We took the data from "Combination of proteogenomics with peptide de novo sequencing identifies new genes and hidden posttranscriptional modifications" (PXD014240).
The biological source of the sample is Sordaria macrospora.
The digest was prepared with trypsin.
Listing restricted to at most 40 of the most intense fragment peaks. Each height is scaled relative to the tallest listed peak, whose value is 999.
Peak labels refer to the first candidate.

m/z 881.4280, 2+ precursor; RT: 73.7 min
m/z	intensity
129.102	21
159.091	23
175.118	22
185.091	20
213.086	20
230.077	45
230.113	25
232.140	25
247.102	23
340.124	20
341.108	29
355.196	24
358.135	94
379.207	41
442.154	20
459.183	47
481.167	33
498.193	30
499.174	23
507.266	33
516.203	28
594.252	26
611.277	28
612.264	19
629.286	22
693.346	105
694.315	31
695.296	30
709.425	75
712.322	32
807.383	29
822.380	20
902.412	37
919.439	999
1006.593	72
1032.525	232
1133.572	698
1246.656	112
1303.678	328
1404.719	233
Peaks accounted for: 175.118 y1, 232.140 y2, 379.207 y3, 507.266 y4, 693.346 y5, 822.380 y6, 919.439 y7, 1032.525 y8, 1133.572 y9, 1246.656 y10, 1303.678 y11, 1404.719 y12, 230.077 b2, 358.135 b3, 459.183 b4, 516.203 b5, 629.286 b6, 902.412 y7-NH3, 340.124 b3-H2O, 341.108 b3-NH3, 442.154 b4-NH3, 498.193 b5-H2O, 499.174 b5-NH3, 611.277 b6-H2O, 612.264 b6-NH3, 712.322 b7-H2O, 230.113 internal-QT, 159.091 Imm-W
Peptide call: NDQTGITLPEWQFGR
Match confidence: near certain
Modified residues: none; Elemental formula: C78H116N22O25; Calculated mass: 1760.8482 Da; Precursor mass error: -3.8 ppm; Share of listed intensity explained: 89%; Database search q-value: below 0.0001; From protein: Band 7 domain-containing protein (SMACR_07504, A0A8S8ZGI3); Residues: 533-547; Protein's organism: Sordaria macrospora; Precursor neutral mass: 1760.841 Da